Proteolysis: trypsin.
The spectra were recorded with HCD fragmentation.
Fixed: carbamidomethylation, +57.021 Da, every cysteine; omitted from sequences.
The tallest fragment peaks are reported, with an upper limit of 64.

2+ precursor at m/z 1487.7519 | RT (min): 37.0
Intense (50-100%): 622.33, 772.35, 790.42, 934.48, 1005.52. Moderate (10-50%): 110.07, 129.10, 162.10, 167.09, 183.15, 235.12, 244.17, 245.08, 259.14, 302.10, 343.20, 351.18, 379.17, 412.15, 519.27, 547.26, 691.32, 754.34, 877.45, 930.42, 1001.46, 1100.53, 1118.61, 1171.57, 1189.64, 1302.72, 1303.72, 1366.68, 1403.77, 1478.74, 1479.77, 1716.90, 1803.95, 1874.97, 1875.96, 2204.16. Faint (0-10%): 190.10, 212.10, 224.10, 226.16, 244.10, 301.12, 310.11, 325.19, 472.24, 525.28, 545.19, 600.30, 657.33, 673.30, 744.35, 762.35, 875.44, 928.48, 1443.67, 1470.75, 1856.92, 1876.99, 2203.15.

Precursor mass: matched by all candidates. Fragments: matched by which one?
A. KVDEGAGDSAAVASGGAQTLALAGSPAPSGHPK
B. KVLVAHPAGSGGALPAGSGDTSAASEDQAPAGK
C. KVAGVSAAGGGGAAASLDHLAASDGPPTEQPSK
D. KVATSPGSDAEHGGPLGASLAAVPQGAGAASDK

Option A: KVDEGAGDSAAVASGGAQTLALAGSPAPSGHPK. Ion types: b and y; matched: 26 for A, 0 for B, 0 for C and 1 for D.

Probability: 99%
Matched peaks: 790.42 y_8+, 622.33 y_6+, 772.35 b_8+, 934.48 y_10+, 1005.52 y_11+, 547.26 internal PAPSGH, 379.17 internal PSGH, 1100.53 b_12+, 1189.64 y_13+, 1875.96 y_21+ M+1, 110.07 H immonium, 1171.57 b_13+, 1001.46 b_11+, 1118.61 y_12+, 1874.97 y_21+, 1478.74 p-H2O++, 877.45 y_9+, 1803.95 y_20+, 129.10 y_1-H2O+, 244.17 y_2+, 930.42 b_10+, 1716.90 y_19+, 1303.72 y_14+ M+1, 302.10 internal DEG, 1302.72 y_14+, 754.34 b_8-H2O+, 2204.16 y_25+ M+1, 343.20 b_3+, 1403.77 y_15+, 235.12 internal HP, 245.08 internal DE, 600.30 b_6+, 244.10 internal AGD, 472.24 b_4+, 1443.67 b_17+, 301.12 internal GAGD, 657.33 b_7+, 1856.92 b_21+, 226.16 y_2-H2O+, 325.19 b_3-H2O+, 525.28 y_5+, 744.35 a_8+, 2203.15 y_25+